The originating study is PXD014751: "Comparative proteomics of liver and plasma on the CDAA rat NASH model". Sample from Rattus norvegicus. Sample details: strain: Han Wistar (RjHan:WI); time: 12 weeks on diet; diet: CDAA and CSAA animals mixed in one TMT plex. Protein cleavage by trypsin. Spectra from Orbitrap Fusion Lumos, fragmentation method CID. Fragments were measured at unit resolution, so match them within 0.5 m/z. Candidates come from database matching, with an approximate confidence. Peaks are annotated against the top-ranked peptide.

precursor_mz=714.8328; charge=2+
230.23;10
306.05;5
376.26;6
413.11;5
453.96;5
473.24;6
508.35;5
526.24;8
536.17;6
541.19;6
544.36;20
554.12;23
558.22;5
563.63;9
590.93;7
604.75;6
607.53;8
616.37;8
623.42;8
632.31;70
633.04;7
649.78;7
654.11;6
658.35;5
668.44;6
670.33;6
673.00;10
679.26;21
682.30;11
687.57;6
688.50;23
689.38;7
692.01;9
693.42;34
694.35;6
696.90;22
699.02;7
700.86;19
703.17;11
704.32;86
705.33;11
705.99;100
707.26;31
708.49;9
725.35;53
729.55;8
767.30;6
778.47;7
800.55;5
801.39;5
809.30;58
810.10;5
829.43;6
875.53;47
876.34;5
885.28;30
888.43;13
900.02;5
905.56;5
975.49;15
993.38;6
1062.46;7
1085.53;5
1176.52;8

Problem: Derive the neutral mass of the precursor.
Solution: Mass (neutral) 1427.651 Da, computed as (m/z − 1.00728) × 2.

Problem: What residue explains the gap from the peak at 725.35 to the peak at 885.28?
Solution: The step is 159.93; cysteine (C) with carbamidomethylation has residue mass 160.03 and matches it.

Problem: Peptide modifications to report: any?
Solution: Yes, the peptide bears a TMT 6/10/11-plex tag on the N-terminus and carbamidomethylation on C4.

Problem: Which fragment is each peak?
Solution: 541.19 y5 | 725.35 y7 | 885.28 y8 | 1085.53 y10 | 544.36 b3 | 704.32 b4 | 801.39 b5 | 888.43 b6 | 975.49 b7 | 1062.46 b8 | 1176.52 b9 | 526.24 b3-H2O | 705.99 precursor-H2O++ | 705.33 b4 13C

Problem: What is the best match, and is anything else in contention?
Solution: [+229.1629]-NSLC[+57.0215]PSSSNSF (99%)

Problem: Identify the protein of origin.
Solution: CD81 antigen (Cd81, Q62745), residues 172 to 182; it is shared, with other genes numbering 1.